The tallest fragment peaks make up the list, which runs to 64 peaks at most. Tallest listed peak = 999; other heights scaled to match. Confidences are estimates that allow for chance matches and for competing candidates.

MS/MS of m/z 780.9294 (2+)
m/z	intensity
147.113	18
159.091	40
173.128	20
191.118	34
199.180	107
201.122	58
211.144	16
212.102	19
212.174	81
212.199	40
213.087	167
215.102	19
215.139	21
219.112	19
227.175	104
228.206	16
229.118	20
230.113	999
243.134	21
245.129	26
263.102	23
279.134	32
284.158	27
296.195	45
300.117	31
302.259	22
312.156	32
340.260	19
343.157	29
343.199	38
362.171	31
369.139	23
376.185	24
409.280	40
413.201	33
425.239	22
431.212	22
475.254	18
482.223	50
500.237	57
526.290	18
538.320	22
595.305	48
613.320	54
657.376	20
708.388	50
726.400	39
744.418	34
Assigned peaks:
y2	230.11
y3	343.20
b2	227.18
b3	340.26
b6	657.38
b7	744.42
y2-H2O	212.10
y2-NH3	213.09
y4-NH3	425.24
b4-H2O	409.28
b5-H2O	538.32
b7-H2O	726.40
a2	199.18
internal LS-CO	173.13
internal LS	201.12
internal LP	211.14
internal DV	215.10
internal FD	263.10
internal FDV	362.17
internal IFD	376.19
internal LSET	431.21
internal IFDV	475.25
Peptide: LILSETSIFDVLPN
Conf.: strong
Close rivals: none close
Modifications: none
Molecular formula: C72H117N15O23
Theoretical neutral mass: 1559.8447 Da
Precursor error: -0.3 ppm
Matched intensity: 68%
Bond coverage: 6 of 13
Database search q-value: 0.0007
Source protein: Acetyl-CoA carboxylase 1 (ACACA, Q13085)
Protein positions: 1123-1136
Organism: Homo sapiens
Measured neutral mass: 1559.844 Da
Specificity: one end was not made by the enzyme
Order not fixed by the main ion series: S4-T6, I8-V11, P13-N14

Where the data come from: The specimen is from Homo sapiens. The sample: material: cells; extract: streptavidin pull-down of biotinylated proteins. Protease for the digest: trypsin. For these measurements the instrument was Q Exactive HF. Processing: isotope clusters collapsed and converted to charge 1; other peaks left as measured.